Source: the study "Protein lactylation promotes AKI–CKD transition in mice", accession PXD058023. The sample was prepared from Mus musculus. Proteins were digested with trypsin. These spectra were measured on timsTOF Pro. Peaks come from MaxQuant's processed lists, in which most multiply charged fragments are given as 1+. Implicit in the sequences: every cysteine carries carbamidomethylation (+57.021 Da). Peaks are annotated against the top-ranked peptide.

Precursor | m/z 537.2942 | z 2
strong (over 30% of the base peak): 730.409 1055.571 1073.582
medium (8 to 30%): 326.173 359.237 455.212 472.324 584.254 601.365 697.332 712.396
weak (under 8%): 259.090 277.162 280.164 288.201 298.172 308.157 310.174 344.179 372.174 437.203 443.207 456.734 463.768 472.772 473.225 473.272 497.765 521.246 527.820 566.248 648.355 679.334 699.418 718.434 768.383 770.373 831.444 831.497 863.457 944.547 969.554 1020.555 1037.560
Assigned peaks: y2 +LR at 288.201, y3 +A at 359.237, y4 +L at 472.324, y5 +E at 601.365, y6 +E at 730.409, y7 +K[+86.0368] at 944.547, y7++ at 472.772, b2 +EK[+86.0368] at 344.179, b3 +E at 473.225, y6-H2O at 712.396, y7-H2O++ at 463.768, b2-H2O at 326.173, b3-H2O at 455.212, b4-H2O at 584.254, b5-H2O at 697.332, b6-H2O at 768.383, prec at 1073.582, int. EE at 259.090, int. EEL at 372.174
Top hit: EK[+86.0368]EELALR
ID confidence: probable
Modifications: hydroxyisobutyrylation on K2
Chemical formula: C46H80N12O17
Theoretical neutral mass: 1072.5764 Da
Intensity explained: 77%
Bonds covered: 6 of 7
Protein match: Ensconsin (Map7, O88735)
Organism: Mus musculus
Neutral mass: 1072.574 Da
Residues whose order the peaks leave open: L7-R8